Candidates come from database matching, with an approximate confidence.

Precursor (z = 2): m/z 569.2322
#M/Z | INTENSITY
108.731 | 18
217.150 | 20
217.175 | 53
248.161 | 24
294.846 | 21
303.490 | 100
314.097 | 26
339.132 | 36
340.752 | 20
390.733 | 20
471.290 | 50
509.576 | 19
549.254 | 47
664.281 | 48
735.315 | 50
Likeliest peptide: EDSAADGEDTK, 90%
Modified residues: none
Elemental formula: C43H68N12O24
Explained intensity: 35%
Backbone bonds with an ion: 4 of 10
Protein match: Anon1A4 (Df31, O16043)
Protein's organism: Drosophila melanogaster
Precursor neutral mass: 1136.450 Da
Order not shown by the fragments: E1-A4, G7-D9, T10-K11
Ions assigned: 248.161: y2, 549.254: y5, 664.281: y6, 735.315: y7, 314.097: b3-H2O

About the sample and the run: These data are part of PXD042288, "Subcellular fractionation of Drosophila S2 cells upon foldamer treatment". Species: Drosophila melanogaster. Sample conditions: material: cultured cells; medium: Schneider's Drosophila medium; time: 48 h. Enzymatic digestion was performed using trypsin. Spectra were acquired by HCD fragmentation; the instrument was Q Exactive HF.